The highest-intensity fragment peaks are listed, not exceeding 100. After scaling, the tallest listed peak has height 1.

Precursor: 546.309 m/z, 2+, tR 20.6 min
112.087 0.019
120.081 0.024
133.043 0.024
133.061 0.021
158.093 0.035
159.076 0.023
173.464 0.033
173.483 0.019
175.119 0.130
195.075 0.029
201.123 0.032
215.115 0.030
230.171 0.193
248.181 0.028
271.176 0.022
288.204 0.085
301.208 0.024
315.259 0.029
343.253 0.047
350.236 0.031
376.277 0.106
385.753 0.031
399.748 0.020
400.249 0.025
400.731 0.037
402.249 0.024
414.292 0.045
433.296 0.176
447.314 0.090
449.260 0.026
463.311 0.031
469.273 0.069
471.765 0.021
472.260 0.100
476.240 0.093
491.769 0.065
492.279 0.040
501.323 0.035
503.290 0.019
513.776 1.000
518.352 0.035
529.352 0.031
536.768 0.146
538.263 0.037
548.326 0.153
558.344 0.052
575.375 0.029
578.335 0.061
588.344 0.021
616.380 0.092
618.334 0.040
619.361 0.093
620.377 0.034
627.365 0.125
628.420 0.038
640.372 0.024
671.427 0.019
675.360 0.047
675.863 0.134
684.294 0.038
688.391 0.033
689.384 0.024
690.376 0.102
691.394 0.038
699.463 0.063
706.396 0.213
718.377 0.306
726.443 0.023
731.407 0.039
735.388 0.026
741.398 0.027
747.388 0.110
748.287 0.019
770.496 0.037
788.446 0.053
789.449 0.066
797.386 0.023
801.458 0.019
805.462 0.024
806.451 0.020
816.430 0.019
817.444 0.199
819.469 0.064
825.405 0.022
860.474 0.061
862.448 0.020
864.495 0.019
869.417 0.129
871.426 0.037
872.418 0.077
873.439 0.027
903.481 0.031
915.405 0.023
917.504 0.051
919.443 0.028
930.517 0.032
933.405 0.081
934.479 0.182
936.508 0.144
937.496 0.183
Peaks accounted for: {"cleaved tag": 230.171, "y1": 175.119, "b5": 747.388, "b4": 690.376, "b2": 476.240, "y6": 616.380, "b6": 860.474, "b7": 917.504, "y7": 731.407, "y1-NH3": 158.093, "y2-NH3": 215.115, "y4": 402.249, "y5": 503.290, "imm R-NH3": 112.087}
Likeliest peptide: (tmt)-MDLTGLGR (0.90)
Modifications: a TMT 6/10/11-plex tag on the N-terminus | Elemental formula: C43[13C]4H83N12[15N]O14S | Calculated mass: 1090.6008 Da | Matched intensity: 15% | Source protein: Uncharacterized protein (CHLRE_09g405050v5, A0A2K3DCJ3) | Protein positions: 121-128 | Organism: Chlamydomonas reinhardtii

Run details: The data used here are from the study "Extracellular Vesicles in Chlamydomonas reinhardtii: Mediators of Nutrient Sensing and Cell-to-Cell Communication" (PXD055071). Sampled organism(s): Chlamydomonas reinhardtii. The digest was prepared with trypsin. Recorded with HCD fragmentation (instrument: Orbitrap Fusion).